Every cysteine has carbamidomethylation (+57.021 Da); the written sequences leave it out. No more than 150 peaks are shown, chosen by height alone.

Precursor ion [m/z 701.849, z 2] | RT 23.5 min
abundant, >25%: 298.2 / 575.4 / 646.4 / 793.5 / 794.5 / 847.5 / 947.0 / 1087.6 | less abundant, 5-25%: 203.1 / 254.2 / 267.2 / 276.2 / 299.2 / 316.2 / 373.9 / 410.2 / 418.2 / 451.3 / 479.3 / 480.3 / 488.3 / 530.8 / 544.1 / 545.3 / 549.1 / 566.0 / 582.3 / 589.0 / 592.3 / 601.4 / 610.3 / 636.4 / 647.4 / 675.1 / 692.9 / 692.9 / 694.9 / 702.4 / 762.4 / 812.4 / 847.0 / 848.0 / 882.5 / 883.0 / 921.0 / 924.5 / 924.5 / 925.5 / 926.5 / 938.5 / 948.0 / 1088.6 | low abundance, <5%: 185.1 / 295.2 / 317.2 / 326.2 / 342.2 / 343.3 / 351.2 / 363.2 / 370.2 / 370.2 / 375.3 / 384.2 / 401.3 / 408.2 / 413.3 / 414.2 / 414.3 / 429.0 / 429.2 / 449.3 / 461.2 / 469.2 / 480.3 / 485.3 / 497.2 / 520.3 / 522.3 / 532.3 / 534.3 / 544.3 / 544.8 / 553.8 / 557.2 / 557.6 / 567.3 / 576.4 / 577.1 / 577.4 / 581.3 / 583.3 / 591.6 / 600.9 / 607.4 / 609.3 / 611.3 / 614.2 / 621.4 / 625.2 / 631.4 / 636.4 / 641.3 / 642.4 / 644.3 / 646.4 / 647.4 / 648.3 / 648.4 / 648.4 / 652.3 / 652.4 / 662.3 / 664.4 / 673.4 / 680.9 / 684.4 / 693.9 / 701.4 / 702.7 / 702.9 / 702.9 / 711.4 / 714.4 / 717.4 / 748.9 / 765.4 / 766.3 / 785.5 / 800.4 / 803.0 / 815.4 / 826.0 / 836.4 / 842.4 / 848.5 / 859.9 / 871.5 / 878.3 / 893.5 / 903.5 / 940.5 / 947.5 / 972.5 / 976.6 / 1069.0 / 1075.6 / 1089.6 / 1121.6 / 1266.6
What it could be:
  DSIYMFASLVEK - 99%
Mods: none; Molecular formula: C64H99N13O20S; Calculated mass: 1401.6850 Da; Matched intensity: 41%; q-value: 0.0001; Protein match: Vacuolar protein sorting-associated protein 27 (VPS27, P40343); Species: Saccharomyces cerevisiae; Neutral mass: 1401.683 Da; Residues the ladder does not order: D1-S2, E11-K12
Labelled peaks:
| m/z | ion |
|---|---|
| 276.2 | y2 +EK |
| 375.3 | y3 +V |
| 488.3 | y4 +L |
| 575.4 | y5 +S |
| 646.4 | y6 +A |
| 793.5 | y7 +F |
| 924.5 | y8 +M |
| 1087.6 | y9 +Y |
| 203.1 | b2 +DS |
| 316.2 | b3 +I |
| 479.3 | b4 +Y |
| 610.3 | b5 +M |
| 185.1 | b2-H2O |
| 298.2 | b3-H2O |
| 461.2 | b4-H2O |
| 592.3 | b5-H2O |
| 451.3 | a4 |
| 582.3 | a5 |
| 692.9 | prec-H2O++ |
| 480.3 | b4 13C |
| 576.4 | y5 13C |
| 611.3 | b5 13C |
| 647.4 | y6 13C |
| 794.5 | y7 13C |
| 1088.6 | y9 13C |

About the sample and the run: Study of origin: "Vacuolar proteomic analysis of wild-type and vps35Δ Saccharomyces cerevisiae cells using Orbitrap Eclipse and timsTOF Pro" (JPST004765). Sample species: Saccharomyces cerevisiae. Recorded for this sample: strain: BY4741; material: isolated vacuoles; genotype: vps35 deletion; time: stationary phase. Proteolytic enzyme: trypsin. The fragment scans are low resolution (about ±0.5 m/z).